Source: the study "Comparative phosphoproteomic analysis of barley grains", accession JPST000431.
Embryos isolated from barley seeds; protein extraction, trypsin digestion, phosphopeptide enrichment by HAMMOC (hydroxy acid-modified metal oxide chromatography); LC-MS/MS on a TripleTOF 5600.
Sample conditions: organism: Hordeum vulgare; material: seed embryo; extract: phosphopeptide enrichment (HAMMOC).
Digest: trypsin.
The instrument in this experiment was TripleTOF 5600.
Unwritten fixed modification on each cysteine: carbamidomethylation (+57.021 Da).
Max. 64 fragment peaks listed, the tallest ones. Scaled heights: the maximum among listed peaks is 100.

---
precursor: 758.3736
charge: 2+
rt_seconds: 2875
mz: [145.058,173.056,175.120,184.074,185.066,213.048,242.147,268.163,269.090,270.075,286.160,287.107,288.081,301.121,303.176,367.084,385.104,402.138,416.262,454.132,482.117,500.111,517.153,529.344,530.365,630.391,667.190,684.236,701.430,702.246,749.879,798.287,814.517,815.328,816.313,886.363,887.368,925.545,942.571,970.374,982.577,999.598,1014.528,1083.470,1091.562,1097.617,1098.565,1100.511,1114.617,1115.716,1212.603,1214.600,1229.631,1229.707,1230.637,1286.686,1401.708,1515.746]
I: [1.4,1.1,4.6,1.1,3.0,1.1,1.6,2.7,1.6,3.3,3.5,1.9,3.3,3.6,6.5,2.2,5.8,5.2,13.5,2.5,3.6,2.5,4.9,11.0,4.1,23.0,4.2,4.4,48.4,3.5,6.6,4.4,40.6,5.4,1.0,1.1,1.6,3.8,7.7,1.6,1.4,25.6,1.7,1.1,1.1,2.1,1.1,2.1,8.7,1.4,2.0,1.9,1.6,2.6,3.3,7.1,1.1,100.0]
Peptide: NN(deam)GDDGQIATLLQR
Confidence: fairly confident
Mods: deamidation on N2; Formula: C61H102N20O25; Calculated monoisotopic mass: 1514.7325 Da; Measured neutral mass: 1514.733 Da
Fragment matches: y1 +R at 175.120; y2 +Q at 303.176; y3 +L at 416.262; y4 +L at 529.344; y5 +T at 630.391; y6 +A at 701.430; y7 +I at 814.517; y8 +Q at 942.571; y9 +G at 999.598; y10 +D at 1114.617; y11 +D at 1229.631; y12 +G at 1286.686; y13 +N(deam) at 1401.708; b5 at 517.153; b7 +GQ at 702.246; b8 +I at 815.328; b9 +A at 886.363; y8-NH3 at 925.545; y9-NH3 at 982.577; y10-NH3 at 1097.617; y11-NH3 at 1212.603; b2-NH3 at 213.048; b3-H2O at 269.090; b3-NH3 at 270.075; b4-NH3 at 385.104; b8-NH3 at 798.287; b10-NH3 at 970.374; b11-NH3 at 1083.470; prec at 1515.746; int(N(deam)G) at 173.056; int(N(deam)GD) at 288.081